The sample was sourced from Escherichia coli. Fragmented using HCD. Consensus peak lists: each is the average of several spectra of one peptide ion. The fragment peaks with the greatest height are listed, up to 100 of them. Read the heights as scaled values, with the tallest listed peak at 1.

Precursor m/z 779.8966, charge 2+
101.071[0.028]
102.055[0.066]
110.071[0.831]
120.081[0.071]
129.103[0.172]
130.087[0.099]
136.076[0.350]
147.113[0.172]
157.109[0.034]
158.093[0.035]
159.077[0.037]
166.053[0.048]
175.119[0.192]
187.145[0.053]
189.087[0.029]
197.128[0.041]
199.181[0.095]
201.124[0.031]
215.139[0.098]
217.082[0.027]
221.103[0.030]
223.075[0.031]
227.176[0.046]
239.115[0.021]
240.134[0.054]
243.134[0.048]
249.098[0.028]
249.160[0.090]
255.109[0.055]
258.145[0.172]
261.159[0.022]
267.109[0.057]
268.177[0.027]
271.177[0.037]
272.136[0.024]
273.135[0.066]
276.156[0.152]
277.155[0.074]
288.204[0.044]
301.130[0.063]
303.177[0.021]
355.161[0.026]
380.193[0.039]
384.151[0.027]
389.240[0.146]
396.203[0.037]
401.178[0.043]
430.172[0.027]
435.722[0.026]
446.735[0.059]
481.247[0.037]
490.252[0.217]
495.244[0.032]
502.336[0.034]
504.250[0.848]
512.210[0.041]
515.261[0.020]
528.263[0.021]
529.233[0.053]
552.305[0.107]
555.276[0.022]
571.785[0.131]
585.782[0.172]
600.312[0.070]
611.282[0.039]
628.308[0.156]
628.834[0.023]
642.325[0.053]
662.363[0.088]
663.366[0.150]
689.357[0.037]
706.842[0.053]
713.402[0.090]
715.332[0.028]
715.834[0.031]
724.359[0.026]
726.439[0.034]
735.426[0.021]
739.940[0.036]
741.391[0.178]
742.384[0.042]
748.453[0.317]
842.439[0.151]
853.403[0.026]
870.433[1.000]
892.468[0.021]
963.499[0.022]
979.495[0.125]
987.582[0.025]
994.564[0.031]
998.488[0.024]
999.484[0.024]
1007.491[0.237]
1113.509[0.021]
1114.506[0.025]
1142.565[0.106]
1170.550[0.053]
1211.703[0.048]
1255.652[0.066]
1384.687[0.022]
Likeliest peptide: DREQVLEHYLEK
Probability correct: 99%
Modified residues: none; Chemical formula: C68H107N19O23; Matched intensity: 71%; Protein: Formate hydrogenlyase regulatory protein HycA (hycA, P0AEV4); Residues: 111-122; Stretches of unproven order: D1-R2
Matched peaks: 147.113 y1, 276.156 y2, 389.240 y3, 552.305 y4, 689.357 y5, 272.136 b2, 401.178 b3, 529.233 b4, 628.308 b5, 741.391 b6, 870.433 b7, 435.722 b7 2+, 1007.491 b8, 504.250 b8 2+, 1170.550 b9, 585.782 b9 2+, 642.325 b10 2+, 706.842 b11 2+, 129.103 y1-H2O, 130.087 y1-NH3, 258.145 y2-H2O, 255.109 b2-NH3, 384.151 b3-NH3, 512.210 b4-NH3, 611.282 b5-NH3, 724.359 b6-NH3, 853.403 b7-NH3, 495.244 b8-H2O 2+, 600.312 a5, 713.402 a6, 842.439 a7, 979.495 a8, 1142.565 a9, 215.139 LE-CO internal, 239.115 EH-CO internal, 243.134 LE internal, 249.098 EH-H2O internal, 249.160 YL-CO internal, 267.109 EH internal, 273.135 HY-CO internal, 277.155 YL internal, 301.130 HY internal, 380.193 LEH internal, 430.172 EHY internal, 101.071 immonium Q, 102.055 immonium E, 110.071 immonium H, 136.076 immonium Y, 742.384 b6 iso1